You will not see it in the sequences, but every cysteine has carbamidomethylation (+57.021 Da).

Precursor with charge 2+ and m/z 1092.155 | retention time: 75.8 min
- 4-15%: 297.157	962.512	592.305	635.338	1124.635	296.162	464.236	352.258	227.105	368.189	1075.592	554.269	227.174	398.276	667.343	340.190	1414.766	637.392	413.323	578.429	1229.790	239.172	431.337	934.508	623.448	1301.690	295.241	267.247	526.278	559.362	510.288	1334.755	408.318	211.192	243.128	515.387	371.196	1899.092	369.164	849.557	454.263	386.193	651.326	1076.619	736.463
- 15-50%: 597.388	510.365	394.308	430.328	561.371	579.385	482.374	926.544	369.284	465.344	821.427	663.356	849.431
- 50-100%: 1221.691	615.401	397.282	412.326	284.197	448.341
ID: GLIILLPELPPTPAQAWILK, 90%
Formula: C107H175N23O25; Calculated monoisotopic mass: 2182.3129 Da; Backbone bonds with an ion: 9 of 19; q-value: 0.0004; Organism: Oncorhynchus mykiss; Observed mass: 2182.295 Da; Order taken from the database: G1-I3, P7-E8, P11-T12, P13-A16, W17-K20
Identified fragments: y_11 = 1221.691 | b_4 = 397.282 | b_3 = 284.197 | b_5 = 510.365 | a_5 = 482.374 | y_8 = 926.544 | a_4 = 369.284 | internal-PAQ = 297.157 | internal-PPTPAQ = 592.305 | internal-PELPPT = 635.338 | y_10 = 1124.635 | internal-PPT = 296.162 | internal-PAQAW = 554.269 | b_6 = 623.448 | y_4 = 559.362 | b_8 = 849.557

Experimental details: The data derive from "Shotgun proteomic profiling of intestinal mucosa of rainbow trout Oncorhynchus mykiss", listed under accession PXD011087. In terms of species, the sample is from Oncorhynchus mykiss. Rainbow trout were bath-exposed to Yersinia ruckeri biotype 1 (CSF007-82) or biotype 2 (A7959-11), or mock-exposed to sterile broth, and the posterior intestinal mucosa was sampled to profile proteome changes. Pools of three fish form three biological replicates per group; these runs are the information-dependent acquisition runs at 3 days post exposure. Experimental condition: material: posterior intestinal mucosa; treatment: Yersinia ruckeri biotype 2 (A7959-11) bath exposure; time: 3 days post exposure; extract: FASP tryptic digest. Digestion: trypsin. Spectrometer: TripleTOF 5600.